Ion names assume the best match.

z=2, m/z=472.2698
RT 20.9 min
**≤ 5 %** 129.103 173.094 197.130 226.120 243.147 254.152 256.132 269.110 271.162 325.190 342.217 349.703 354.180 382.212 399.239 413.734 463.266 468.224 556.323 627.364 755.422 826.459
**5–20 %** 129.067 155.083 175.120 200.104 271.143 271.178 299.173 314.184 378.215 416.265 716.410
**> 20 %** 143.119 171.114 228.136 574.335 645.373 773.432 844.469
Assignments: y1 175.120, y4 416.265, y6 574.335, y7 645.373, y8 716.410, y9 773.432, y10 844.469, b2 171.114, b3 228.136, b4 299.173, y2-NH3 271.178, y3-NH3 342.217, y4-NH3 399.239, y6-H2O 556.323, y7-H2O 627.364, y7-H2O++ 314.184, y8-H2O++ 349.703, y9-H2O 755.422, y9-H2O++ 378.215, y10-H2O 826.459, y10-H2O++ 413.734, a2 143.119, parent-H2O++ 463.266, int. AG 129.067, int. AT-H2O 155.083, int. AT 173.094, int. AGA 200.104, int. AGAA 271.143
First choice: VAGAATGGALR
Estimated probability: 99%
Alternatives: none
Modifications: none
Chemical formula: C39H70N14O13
Mass error: +0.4 ppm
Share of listed intensity explained: 95%
Cleavages seen: 7 of 10
Neutral mass: 942.525 Da
Order not fixed by the main ion series: T6-G7, G8-L10

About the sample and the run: Source organism: Trichoplusia ni. Experimental condition: strain: High Five cells; material: purified recombinant human UBR4/KCMF1/CALM1 complex with copurified insect proteins; extract: HisTrap affinity and size-exclusion purification. Proteolysis: trypsin. Tandem mass spectra were obtained on Orbitrap Exploris 480 by means of HCD fragmentation.